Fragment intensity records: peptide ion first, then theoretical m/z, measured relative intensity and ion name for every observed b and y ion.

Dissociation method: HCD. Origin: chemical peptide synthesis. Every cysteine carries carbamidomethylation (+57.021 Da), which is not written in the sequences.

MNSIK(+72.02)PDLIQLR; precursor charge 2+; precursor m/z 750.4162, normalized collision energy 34
BEGIN PEAKS
175.119,21.48 "y1"
246.091,15.25 "b2"
288.203,4.21 "y2"
333.123,17.48 "b3"
416.262,4.60 "y3"
446.207,4.38 "b4"
527.816,5.22 "y8²⁺"
529.346,2.66 "y4"
642.430,22.80 "y5"
757.457,3.51 "y6"
854.509,100.00 "y7"
1054.625,36.28 "y8"
1167.710,8.16 "y9"
1254.742,11.98 "y10"
END PEAKS

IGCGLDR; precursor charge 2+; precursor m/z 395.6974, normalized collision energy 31
BEGIN PEAKS
171.113,17.55 "b2"
175.119,37.23 "y1"
230.629,0.28 "y4²⁺"
290.146,5.09 "y2"
310.645,14.17 "y5²⁺"
331.143,5.26 "b3"
339.155,1.26 "y6²⁺"
388.165,1.09 "b4"
403.230,4.50 "y3"
460.251,30.27 "y4"
620.282,34.64 "y5"
677.304,100.00 "y6"
END PEAKS

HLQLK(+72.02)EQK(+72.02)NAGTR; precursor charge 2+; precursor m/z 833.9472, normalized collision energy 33
BEGIN PEAKS
175.119,9.62 "y1"
251.150,80.81 "b2"
276.167,2.31 "y2"
333.188,4.38 "y3"
379.209,14.64 "b3"
404.225,6.34 "y4"
492.293,11.51 "b4"
518.268,9.19 "y5"
588.304,0.84 "y9²⁺"
644.846,0.75 "y10²⁺"
692.409,9.91 "b5"
718.384,8.62 "y6"
765.418,1.25 "y12²⁺"
821.452,5.77 "b6"
846.443,20.43 "y7"
949.510,3.83 "b7"
975.485,39.16 "y8"
1149.626,2.07 "b8"
1175.601,41.75 "y9"
1263.669,2.70 "b9"
1288.686,52.20 "y10"
1334.706,1.74 "b10"
1416.744,100.00 "y11"
1492.775,1.03 "b12"
1529.828,28.54 "y12"
END PEAKS

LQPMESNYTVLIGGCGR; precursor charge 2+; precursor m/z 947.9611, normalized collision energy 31
BEGIN PEAKS
175.119,100.00 "y1"
232.140,13.55 "y2"
242.150,77.88 "b2"
339.203,28.10 "b3"
392.171,6.17 "y3"
449.193,13.92 "y4"
506.214,91.85 "y5"
599.286,7.37 "b5"
605.306,12.96 "y11²⁺"
619.298,35.96 "y6"
713.343,16.37 "y13²⁺"
732.382,89.11 "y7"
831.451,43.92 "y8"
932.498,76.42 "y9"
963.424,2.73 "b8"
1095.562,30.35 "y10"
1209.604,2.35 "y11"
1296.636,17.42 "y12"
1556.720,13.15 "y14"
1653.772,27.15 "y15"
END PEAKS

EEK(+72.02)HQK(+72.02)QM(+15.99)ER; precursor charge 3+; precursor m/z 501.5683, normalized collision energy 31
BEGIN PEAKS
175.119,52.64 "y1"
226.102,6.20 "y3²⁺"
290.131,5.92 "y4²⁺"
298.637,1.59 "b4²⁺"
304.162,36.13 "y2"
390.189,13.22 "y5²⁺"
451.197,92.19 "y3"
454.219,33.42 "y6²⁺"
459.209,2.58 "b3"
462.725,0.95 "b6²⁺"
522.748,63.92 "y7²⁺"
579.255,100.00 "y4"
596.267,18.96 "b4"
600.272,1.39 "b8²⁺"
622.806,61.91 "y8²⁺"
687.328,12.15 "y9²⁺"
779.372,20.69 "y5"
907.430,28.12 "y6"
924.442,2.47 "b6"
1044.489,2.86 "y7"
END PEAKS

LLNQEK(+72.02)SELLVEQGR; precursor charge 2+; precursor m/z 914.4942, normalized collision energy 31
BEGIN PEAKS
175.119,18.60 "y1"
227.175,28.91 "b2"
232.140,36.25 "y2"
341.218,18.48 "b3"
360.199,47.88 "y3"
469.277,10.31 "b4"
489.242,100.00 "y4"
588.310,79.20 "y5"
598.320,11.42 "b5"
615.838,0.63 "y10²⁺"
670.377,1.07 "b11²⁺"
680.359,1.36 "y11²⁺"
701.394,54.30 "y6"
744.389,2.06 "y12²⁺"
798.436,11.37 "b6"
801.410,7.04 "y13²⁺"
814.478,42.58 "y7"
885.468,1.53 "b7"
943.521,32.47 "y8"
1014.510,5.60 "b8"
1030.553,91.99 "y9"
1127.594,3.96 "b9"
1230.669,67.82 "y10"
1240.678,3.09 "b10"
1339.747,1.59 "b11"
1359.711,36.65 "y11"
1487.770,14.21 "y12"
1601.813,5.94 "y13"
END PEAKS

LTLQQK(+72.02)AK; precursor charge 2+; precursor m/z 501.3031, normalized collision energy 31
BEGIN PEAKS
147.113,22.99 "y1"
215.139,59.52 "b2"
218.150,10.28 "y2"
273.666,0.06 "y4²⁺"
328.223,0.65 "b3"
337.695,6.34 "y5²⁺"
394.237,17.30 "y6²⁺"
418.266,24.95 "y3"
428.250,1.49 "b7²⁺"
444.761,5.45 "y7²⁺"
456.282,2.03 "b4"
546.325,42.90 "y4"
584.340,0.30 "b5"
674.383,62.01 "y5"
784.456,0.45 "b6"
787.467,100.00 "y6"
855.493,0.28 "b7"
888.515,44.75 "y7"
END PEAKS

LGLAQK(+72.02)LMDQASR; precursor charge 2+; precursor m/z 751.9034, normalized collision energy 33
BEGIN PEAKS
171.113,16.21 "b2"
175.119,11.00 "y1"
262.151,9.87 "y2"
284.197,28.22 "b3"
333.188,11.98 "y3"
355.234,11.55 "b4"
461.247,40.62 "y4"
483.293,4.15 "b5"
510.761,5.02 "y8²⁺"
574.790,3.30 "y9²⁺"
576.274,31.91 "y5"
683.409,7.45 "b6"
707.314,66.75 "y6"
796.493,2.35 "b7"
820.398,100.00 "y7"
1020.514,84.72 "y8"
1148.573,56.01 "y9"
1219.610,45.21 "y10"
1332.694,3.11 "y11"
1389.715,5.98 "y12"
END PEAKS

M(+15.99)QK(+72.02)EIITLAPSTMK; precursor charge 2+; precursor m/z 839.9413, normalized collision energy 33
BEGIN PEAKS
147.113,3.36 "y1"
278.153,5.76 "y2"
379.201,7.16 "y3"
466.233,4.73 "y4"
476.217,0.75 "b3"
523.284,0.41 "b8²⁺"
563.286,100.00 "y5"
634.323,50.10 "y6"
747.407,24.30 "y7"
END PEAKS

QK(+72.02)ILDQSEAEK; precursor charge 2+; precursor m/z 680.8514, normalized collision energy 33
BEGIN PEAKS
147.113,29.91 "y1"
276.155,18.96 "y2"
329.182,46.70 "b2"
347.193,31.25 "y3"
442.266,19.80 "b3"
476.235,4.65 "y4"
563.267,28.54 "y5"
691.326,35.64 "y6"
806.353,78.03 "y7"
919.437,100.00 "y8"
1032.521,81.05 "y9"
1232.637,7.09 "y10"
END PEAKS

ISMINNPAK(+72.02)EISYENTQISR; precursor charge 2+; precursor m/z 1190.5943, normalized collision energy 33
BEGIN PEAKS
175.119,12.41 "y1"
201.123,8.82 "b2"
262.151,22.73 "y2"
332.164,16.80 "b3"
375.235,10.27 "y3"
445.248,4.97 "b4"
503.294,11.15 "y4"
559.291,4.58 "b5"
604.341,9.28 "y5"
673.334,9.03 "b6"
718.384,22.09 "y6"
847.427,25.46 "y7"
854.431,7.20 "y14²⁺"
1010.490,28.10 "y8"
1097.522,100.00 "y9"
1210.606,58.84 "y10"
1339.649,83.59 "y11"
1539.765,34.03 "y12"
1610.802,16.54 "y13"
1707.855,82.47 "y14"
1821.898,16.38 "y15"
1935.941,12.51 "y16"
END PEAKS